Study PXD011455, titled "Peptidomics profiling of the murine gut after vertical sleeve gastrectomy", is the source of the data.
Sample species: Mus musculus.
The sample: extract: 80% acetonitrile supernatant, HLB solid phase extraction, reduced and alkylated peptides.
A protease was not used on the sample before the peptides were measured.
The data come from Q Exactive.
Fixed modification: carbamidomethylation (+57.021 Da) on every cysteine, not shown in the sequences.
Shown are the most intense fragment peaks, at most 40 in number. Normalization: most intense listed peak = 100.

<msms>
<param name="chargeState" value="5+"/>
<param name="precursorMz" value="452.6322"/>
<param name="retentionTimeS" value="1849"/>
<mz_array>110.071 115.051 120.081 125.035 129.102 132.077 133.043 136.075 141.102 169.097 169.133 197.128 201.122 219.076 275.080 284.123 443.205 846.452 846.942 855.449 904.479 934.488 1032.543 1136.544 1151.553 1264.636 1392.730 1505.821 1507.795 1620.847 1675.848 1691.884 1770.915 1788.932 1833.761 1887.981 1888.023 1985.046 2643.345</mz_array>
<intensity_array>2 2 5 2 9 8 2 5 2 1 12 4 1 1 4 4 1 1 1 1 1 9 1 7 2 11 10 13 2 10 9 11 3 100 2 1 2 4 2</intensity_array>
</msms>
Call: NCPVPADLKKSDGTRTCARL
Confidence: 0.99
Alternatives: none found
PTMs: only the fixed ones | Chemical formula: C92H159N31O31S2 | Backbone bonds with an ion: 10 of 19 | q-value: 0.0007
What each peak is:
| m/z | ion |
|---|---|
| 133.043 | immonium C(cam) |
| 141.102 | int. PA-CO |
| 169.097 | int. PA |
| 169.133 | int. PV-CO |
| 197.128 | int. PV |
| 275.080 | b2+ |
| 284.123 | int. PAD |
| 846.452 | y15++ |
| 934.488 | y8+ |
| 1136.544 | y10+ |
| 1264.636 | y11+ |
| 1392.730 | y12+ |
| 1505.821 | y13+ |
| 1620.847 | y14+ |
| 1691.884 | y15+ |
| 1770.915 | y16-H2O+ |
| 1788.932 | y16+ |
| 1888.023 | y17+ |
| 1985.046 | y18+ |